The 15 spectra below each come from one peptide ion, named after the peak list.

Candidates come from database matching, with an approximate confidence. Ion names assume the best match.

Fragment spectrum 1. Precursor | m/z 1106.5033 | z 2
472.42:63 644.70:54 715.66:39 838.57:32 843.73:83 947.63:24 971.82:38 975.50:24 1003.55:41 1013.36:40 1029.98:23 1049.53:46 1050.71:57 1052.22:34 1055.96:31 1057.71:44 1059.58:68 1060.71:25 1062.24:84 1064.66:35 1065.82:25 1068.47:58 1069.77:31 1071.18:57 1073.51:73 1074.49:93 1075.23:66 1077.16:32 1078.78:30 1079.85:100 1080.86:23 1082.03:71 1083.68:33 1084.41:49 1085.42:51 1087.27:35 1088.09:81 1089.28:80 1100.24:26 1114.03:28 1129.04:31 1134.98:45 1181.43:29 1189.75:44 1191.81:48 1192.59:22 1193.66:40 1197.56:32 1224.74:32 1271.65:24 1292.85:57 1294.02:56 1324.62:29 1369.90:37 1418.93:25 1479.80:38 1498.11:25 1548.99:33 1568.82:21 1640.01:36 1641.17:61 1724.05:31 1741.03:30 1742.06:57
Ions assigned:
y4 472.42
y6 644.70
y7 715.66
y9 843.73
y10 971.82
y11 1134.98
y12 1191.81
y13 1292.85
y15 1548.99
b9 1078.78
b11 1369.90
b13 1498.11
b14 1568.82
b15 1640.01
b16 1741.03
b8-H2O 1003.55
y13 isotope 1294.02
ID: YDQEQQQTGYQGAAATPEAR, 0.99
Elemental formula: C92H138N28O36; Precursor mass error: +4.2 ppm; Matched intensity: 26%; Bond coverage: 10 of 19

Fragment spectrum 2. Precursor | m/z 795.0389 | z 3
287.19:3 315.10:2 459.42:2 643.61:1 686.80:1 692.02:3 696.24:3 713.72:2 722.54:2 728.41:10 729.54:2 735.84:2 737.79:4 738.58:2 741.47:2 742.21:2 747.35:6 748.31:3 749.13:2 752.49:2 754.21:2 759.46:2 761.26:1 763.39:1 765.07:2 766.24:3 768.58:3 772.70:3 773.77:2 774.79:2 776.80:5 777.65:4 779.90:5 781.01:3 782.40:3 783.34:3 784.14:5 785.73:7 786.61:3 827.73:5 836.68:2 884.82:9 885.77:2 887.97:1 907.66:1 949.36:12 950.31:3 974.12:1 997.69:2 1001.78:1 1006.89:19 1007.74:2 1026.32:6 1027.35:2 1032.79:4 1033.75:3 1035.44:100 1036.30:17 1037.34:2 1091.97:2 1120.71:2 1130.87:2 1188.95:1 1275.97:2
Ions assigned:
y11++ 692.02
y13++ 784.14
y14++ 827.73
y15++ 884.82
y16++ 949.36
y17++ 1006.89
y18++ 1035.44
y19+++ 728.41
a4 287.19
ID: SGGIGDENSALTESDIEETFRR, 0.90
Elemental formula: C97H155N29O41; Precursor mass error: +0.6 ppm; Matched intensity: 52%; Bond coverage: 8 of 21

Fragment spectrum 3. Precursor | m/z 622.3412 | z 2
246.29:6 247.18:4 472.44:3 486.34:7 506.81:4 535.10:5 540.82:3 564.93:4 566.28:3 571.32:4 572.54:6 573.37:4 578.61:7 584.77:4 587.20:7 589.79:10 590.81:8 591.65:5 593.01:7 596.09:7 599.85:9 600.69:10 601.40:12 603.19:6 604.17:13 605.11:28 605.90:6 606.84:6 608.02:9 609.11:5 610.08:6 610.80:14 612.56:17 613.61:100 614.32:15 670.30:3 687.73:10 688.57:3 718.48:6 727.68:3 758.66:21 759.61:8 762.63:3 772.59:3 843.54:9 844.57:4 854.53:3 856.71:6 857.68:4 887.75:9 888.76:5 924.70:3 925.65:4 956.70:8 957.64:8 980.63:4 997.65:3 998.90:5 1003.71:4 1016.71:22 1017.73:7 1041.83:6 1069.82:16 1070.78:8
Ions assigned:
y4 472.44
y5 600.69
y6 687.73
y7 758.66
y8 887.75
y9 1016.71
b7 772.59
b8 843.54
b9 956.70
b10 1069.82
a10 1041.83
precursor-H2O++ 613.61
precursor-NH3++ 614.32
y6 isotope 688.57
y7 isotope 759.61
b8 isotope 844.57
y8 isotope 888.76
y9 isotope 1017.73
b10 isotope 1070.78
ID: AREEASQALIR, 0.99
Elemental formula: C51H90N18O18; Precursor mass error: -0.2 ppm; Matched intensity: 47%; Bond coverage: 9 of 10

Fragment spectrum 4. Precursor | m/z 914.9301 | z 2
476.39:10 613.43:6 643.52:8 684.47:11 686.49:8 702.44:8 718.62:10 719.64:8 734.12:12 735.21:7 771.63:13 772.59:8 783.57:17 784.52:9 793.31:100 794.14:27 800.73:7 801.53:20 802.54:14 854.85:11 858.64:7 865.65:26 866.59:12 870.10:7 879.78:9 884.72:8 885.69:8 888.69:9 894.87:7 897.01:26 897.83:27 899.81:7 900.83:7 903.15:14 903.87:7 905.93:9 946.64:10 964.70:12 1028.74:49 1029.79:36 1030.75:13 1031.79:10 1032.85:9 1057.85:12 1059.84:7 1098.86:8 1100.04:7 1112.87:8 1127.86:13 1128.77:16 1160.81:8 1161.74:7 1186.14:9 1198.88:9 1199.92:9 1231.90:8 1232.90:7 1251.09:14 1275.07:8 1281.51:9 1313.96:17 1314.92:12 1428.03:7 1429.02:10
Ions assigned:
y4 476.39
y6 718.62
y7 865.65
y8 1028.74
y9 1127.86
y10 1198.88
y11 1313.96
y14++ 793.31
b7 702.44
b8 801.53
b9 964.70
b6-H2O 613.43
b7-H2O 684.47
b8-H2O 783.57
b9-H2O 946.64
b8-H2O isotope 784.52
b8 isotope 802.54
y7 isotope 866.59
y8 isotope 1029.79
y11 isotope 1314.92
ID: EDPSSDAVYFEISLEK, 0.99
Elemental formula: C81H121N17O31; Precursor mass error: +2.3 ppm; Matched intensity: 47%; Bond coverage: 8 of 15

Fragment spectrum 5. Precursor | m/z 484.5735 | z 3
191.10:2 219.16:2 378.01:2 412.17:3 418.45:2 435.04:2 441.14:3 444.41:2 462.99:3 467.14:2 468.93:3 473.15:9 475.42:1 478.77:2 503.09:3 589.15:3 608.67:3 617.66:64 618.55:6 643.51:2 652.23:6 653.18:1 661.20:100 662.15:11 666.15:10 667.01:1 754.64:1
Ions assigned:
y10++ 503.09
y12++ 589.15
y13++ 617.66
y13+++ 412.17
y14++ 661.20
y14+++ 441.14
b2 219.16
precursor-H2O+++ 478.77
ID: MSGGDHIHGGTVVGK, 0.99
Elemental formula: C60H98N20O20S; Precursor mass error: -0.0 ppm; Matched intensity: 73%; Bond coverage: 4 of 14

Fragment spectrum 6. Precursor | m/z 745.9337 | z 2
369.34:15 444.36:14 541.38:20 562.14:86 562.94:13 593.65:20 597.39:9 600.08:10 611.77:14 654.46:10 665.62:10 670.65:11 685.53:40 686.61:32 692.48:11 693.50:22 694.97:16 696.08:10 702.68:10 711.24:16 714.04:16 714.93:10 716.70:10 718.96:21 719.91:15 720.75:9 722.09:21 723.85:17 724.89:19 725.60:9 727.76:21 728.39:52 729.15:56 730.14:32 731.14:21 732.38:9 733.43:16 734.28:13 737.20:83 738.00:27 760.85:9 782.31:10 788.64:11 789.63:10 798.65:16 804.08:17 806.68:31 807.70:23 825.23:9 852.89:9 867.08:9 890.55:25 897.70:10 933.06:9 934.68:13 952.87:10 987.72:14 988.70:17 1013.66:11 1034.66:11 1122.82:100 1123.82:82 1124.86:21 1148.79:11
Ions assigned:
y4 444.36
y7 685.53
y8 798.65
y9 897.70
y11 1122.82
y11++ 562.14
y12++ 611.77
b4 369.34
b7 693.50
b8 806.68
b8-H2O 788.64
precursor-H2O++ 737.20
y11 isotope 1123.82
ID: GVLVPQVIPGSPAEK, 0.90
Elemental formula: C68H115N17O20; Precursor mass error: +1.6 ppm; Matched intensity: 39%; Bond coverage: 6 of 14

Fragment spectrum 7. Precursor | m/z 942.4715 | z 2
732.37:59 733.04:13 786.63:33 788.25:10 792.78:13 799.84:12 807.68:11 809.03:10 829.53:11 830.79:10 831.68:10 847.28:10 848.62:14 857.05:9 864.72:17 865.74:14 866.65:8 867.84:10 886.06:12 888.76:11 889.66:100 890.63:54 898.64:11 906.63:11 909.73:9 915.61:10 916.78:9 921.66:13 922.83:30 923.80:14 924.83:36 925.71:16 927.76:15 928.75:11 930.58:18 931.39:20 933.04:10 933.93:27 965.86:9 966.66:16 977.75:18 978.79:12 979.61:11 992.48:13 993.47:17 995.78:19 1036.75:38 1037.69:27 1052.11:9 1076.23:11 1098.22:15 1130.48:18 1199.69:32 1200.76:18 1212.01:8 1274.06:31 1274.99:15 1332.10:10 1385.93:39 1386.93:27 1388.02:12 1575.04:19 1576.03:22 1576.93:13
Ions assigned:
y6 792.78
y7 889.66
y8 1036.75
y9 1199.69
y10 1385.93
y12++ 786.63
b7 848.62
b8 995.78
b8-H2O 977.75
precursor-H2O++ 933.93
y7 isotope 890.63
b8-H2O isotope 978.79
y8 isotope 1037.69
y9 isotope 1200.76
y10 isotope 1386.93
ID: QAISVWYFPPEIDYR, 0.90
Elemental formula: C91H126N20O24; Precursor mass error: +1.6 ppm; Matched intensity: 40%; Bond coverage: 6 of 14

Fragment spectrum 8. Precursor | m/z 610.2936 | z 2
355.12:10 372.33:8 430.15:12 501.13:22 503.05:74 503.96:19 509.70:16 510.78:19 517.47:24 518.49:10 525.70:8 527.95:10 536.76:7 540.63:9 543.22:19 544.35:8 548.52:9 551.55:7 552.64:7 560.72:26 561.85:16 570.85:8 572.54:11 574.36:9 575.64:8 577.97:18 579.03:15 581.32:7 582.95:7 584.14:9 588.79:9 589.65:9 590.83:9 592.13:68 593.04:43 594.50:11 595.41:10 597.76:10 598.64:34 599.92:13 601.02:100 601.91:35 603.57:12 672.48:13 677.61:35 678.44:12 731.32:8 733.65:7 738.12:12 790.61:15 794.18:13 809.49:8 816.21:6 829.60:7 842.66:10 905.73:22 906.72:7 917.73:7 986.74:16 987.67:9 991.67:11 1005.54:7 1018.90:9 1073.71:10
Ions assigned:
y6 548.52
y7 677.61
y8 790.61
y9 905.73
y10++ 517.47
b6 672.48
b10 986.74
b11 1073.71
precursor-H2O++ 601.02
y7 isotope 678.44
y9 isotope 906.72
b10 isotope 987.67
ID: DAQDIESGGISK, 0.99
Elemental formula: C49H82N14O22; Precursor mass error: -0.1 ppm; Matched intensity: 26%; Bond coverage: 7 of 11

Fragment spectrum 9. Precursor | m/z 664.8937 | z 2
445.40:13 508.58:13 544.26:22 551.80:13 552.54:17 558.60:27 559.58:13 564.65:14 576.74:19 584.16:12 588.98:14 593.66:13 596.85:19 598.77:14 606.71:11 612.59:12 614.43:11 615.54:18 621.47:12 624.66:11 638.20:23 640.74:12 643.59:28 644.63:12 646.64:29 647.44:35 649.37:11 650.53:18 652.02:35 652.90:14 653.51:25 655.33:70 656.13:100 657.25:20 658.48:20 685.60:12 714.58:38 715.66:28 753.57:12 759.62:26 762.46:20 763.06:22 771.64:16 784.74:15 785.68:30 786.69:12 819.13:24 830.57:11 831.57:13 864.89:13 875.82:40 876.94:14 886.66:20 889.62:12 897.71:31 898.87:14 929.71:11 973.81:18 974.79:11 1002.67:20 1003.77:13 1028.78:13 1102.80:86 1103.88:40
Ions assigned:
y5 445.40
y6 558.60
y8 714.58
y9 785.68
y10 886.66
y11++ 508.58
y12 1102.80
b5 544.26
b6 615.54
b8 771.64
b8-H2O 753.57
precursor-H2O++ 656.13
y6 isotope 559.58
y9 isotope 786.69
y12 isotope 1103.88
ID: IISETAGVLLAGGK, 0.99
Elemental formula: C59H105N15O19; Precursor mass error: +1.3 ppm; Matched intensity: 33%; Bond coverage: 7 of 13

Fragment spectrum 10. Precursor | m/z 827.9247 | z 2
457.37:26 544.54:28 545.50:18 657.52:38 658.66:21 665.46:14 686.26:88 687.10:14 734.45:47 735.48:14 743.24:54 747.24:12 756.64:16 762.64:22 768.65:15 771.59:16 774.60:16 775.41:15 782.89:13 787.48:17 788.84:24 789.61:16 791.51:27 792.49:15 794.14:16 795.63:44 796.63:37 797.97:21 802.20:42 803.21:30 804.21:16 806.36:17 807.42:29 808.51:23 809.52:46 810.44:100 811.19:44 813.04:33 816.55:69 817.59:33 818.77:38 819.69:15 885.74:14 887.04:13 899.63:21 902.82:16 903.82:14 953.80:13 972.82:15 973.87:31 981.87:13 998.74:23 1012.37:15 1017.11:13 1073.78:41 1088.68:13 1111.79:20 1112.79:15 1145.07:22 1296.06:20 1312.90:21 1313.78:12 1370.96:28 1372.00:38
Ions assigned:
y4 457.37
y5 544.54
y6 657.52
y7 756.64
y8 885.74
y9 972.82
y10 1073.78
y13 1370.96
y13++ 686.26
y14++ 743.24
b9 899.63
b10 998.74
b11 1111.79
b13 1312.90
b7-H2O 665.46
precursor-H2O++ 818.77
y6 isotope 658.66
b11 isotope 1112.79
b13 isotope 1313.78
ID: AVNPEATSEVLSNPAR, 0.99
Elemental formula: C69H115N21O26; Precursor mass error: +1.6 ppm; Matched intensity: 32%; Bond coverage: 10 of 15

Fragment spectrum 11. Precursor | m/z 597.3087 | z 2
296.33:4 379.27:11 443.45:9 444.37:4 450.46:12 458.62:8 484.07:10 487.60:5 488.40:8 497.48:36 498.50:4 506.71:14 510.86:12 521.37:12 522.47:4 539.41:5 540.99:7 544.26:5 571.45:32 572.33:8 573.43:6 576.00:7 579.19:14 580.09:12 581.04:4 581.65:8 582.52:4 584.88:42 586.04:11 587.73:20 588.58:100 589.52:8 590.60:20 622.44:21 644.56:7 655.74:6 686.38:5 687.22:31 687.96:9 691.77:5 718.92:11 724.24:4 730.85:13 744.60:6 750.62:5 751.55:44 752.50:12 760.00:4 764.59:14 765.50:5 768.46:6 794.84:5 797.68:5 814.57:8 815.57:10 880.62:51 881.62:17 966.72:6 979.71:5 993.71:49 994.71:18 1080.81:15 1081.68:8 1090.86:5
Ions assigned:
y3 379.27
y4 450.46
y5 521.37
y6 622.44
y7 751.55
y8 880.62
y9 993.71
y9++ 497.48
y10 1080.81
y10++ 540.99
b4 443.45
b7 744.60
b8 815.57
b3-H2O 296.33
b8-H2O 797.68
precursor-H2O++ 588.58
y5 isotope 522.47
y7 isotope 752.50
y8 isotope 881.62
y9 isotope 994.71
y10 isotope 1081.68
ID: LSLEETAATMK, 0.99
Elemental formula: C50H88N12O19S; Precursor mass error: +1.6 ppm; Matched intensity: 51%; Bond coverage: 8 of 10

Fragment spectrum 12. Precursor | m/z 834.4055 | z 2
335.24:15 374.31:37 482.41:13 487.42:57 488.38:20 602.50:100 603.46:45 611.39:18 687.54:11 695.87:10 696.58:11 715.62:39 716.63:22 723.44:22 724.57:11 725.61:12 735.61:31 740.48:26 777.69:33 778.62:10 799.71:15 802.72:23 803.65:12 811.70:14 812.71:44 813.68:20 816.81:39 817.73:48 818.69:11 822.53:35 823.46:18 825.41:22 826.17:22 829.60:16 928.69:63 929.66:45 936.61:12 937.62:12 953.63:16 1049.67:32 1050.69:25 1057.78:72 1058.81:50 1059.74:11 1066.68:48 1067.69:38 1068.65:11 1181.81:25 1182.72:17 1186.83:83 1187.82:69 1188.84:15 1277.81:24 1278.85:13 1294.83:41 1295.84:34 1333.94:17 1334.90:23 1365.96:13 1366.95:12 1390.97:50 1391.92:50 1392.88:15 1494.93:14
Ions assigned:
y3 374.31
y4 487.42
y5 602.50
y6 715.62
y7 829.60
y8 928.69
y9 1057.78
y10 1186.83
y11 1333.94
y12 1390.97
y13++ 777.69
b3 335.24
b4 482.41
b5 611.39
b6 740.48
b8 953.63
b9 1066.68
b10 1181.81
b11 1294.83
b6-NH3 723.44
b7-NH3 822.53
b8-NH3 936.61
b9-NH3 1049.67
b11-NH3 1277.81
precursor-H2O++ 825.41
y4 isotope 488.38
y5 isotope 603.46
y6 isotope 716.63
b6-NH3 isotope 724.57
b7-NH3 isotope 823.46
y8 isotope 929.66
b9-NH3 isotope 1050.69
y9 isotope 1058.81
b9 isotope 1067.69
b10 isotope 1182.72
y10 isotope 1187.82
b11-NH3 isotope 1278.85
b11 isotope 1295.84
y12 isotope 1391.92
ID: NYGFEEVNIDIAQR, 0.99
Elemental formula: C73H110N20O25; Precursor mass error: +0.8 ppm; Matched intensity: 75%; Bond coverage: 11 of 13

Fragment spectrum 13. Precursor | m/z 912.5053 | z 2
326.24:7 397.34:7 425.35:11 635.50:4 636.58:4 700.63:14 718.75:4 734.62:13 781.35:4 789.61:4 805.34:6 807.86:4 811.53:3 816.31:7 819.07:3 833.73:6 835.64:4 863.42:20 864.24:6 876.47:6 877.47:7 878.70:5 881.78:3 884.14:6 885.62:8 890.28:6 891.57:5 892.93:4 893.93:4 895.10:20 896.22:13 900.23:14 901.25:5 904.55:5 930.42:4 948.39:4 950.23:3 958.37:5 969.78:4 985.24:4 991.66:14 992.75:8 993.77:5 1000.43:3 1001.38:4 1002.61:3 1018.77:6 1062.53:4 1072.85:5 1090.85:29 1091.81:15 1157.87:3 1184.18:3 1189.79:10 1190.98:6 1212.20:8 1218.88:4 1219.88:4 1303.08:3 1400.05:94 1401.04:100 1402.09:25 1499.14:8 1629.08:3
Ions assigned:
y6 718.75
y7 789.61
y8 904.55
y9 991.66
y10 1090.85
y11 1189.79
y13 1400.05
y14 1499.14
y16++ 863.42
b3 326.24
b4 425.35
b6 635.50
b7 734.62
b8 833.73
b12 1219.88
y10-H2O 1072.85
a4 397.34
y13++ or y6-H2O 700.63
y9 isotope 992.75
y10 isotope 1091.81
y11 isotope 1190.98
y13 isotope 1401.04
ID: VPEVPLVVSDALESIEK, 0.98
Elemental formula: C82H138N18O28; Precursor mass error: +1.8 ppm; Matched intensity: 61%; Bond coverage: 10 of 16

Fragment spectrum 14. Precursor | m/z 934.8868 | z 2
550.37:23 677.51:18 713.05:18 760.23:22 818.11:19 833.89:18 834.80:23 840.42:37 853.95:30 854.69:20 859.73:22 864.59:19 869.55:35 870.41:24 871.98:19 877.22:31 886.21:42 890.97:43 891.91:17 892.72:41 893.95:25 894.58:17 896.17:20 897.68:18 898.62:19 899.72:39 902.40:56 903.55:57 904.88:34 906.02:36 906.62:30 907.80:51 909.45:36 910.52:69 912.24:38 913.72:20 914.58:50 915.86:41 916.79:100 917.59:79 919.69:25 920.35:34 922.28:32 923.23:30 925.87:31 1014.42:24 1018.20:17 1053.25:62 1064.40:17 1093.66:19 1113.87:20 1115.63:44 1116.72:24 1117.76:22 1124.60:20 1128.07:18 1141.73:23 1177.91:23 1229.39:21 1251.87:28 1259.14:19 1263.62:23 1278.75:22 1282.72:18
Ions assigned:
y4 550.37
y8 1014.42
y9 1115.63
y10 1278.75
precursor-H2O++ 925.87
y9 isotope 1116.72
ID: FEQGEYTDYDAPYDR, 0.90
Elemental formula: C83H109N19O31; Precursor mass error: +2.9 ppm; Matched intensity: 8%; Bond coverage: 4 of 14

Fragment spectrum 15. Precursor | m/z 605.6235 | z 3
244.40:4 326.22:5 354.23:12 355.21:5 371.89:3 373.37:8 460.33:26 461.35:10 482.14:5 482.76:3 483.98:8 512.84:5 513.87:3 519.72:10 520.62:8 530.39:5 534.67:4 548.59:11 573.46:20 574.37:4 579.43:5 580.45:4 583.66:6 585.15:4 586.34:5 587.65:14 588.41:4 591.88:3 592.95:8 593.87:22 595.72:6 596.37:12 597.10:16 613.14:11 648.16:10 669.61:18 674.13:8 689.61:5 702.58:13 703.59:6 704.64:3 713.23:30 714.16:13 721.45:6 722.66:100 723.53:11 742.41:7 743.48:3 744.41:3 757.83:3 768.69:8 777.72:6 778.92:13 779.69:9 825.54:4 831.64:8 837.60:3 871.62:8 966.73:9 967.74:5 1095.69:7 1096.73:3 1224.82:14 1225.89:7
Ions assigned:
y2 244.40
y3 373.37
y4 460.33
y5 573.46
y6 702.58
y7 831.64
y11++ 674.13
y12++ 722.66
y13++ 778.92
y13+++ 519.72
b3-H2O 354.23
b5-H2O 579.43
b7-H2O 837.60
b8-H2O++ 483.98
b9-H2O 1095.69
b9-H2O++ 548.59
b10-H2O++ 613.14
b11-H2O++ 669.61
b12-H2O++ 713.23
y4 isotope 461.35
y5 isotope 574.37
y6 isotope 703.59
b9-H2O isotope 1096.73
ID: EELPKEEEEELSEPK, 0.99
Elemental formula: C77H123N17O33; Precursor mass error: +1.0 ppm; Matched intensity: 54%; Bond coverage: 9 of 14

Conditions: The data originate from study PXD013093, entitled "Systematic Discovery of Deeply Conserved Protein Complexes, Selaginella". The sample under study is from Selaginella moellendorffii. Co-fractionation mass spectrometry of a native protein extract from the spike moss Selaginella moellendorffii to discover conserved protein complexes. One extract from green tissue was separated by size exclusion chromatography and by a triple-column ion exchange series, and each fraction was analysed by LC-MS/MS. Protease used: trypsin. The measurements were made on Orbitrap Fusion Lumos. Expect fragment mass errors of up to 0.5 m/z.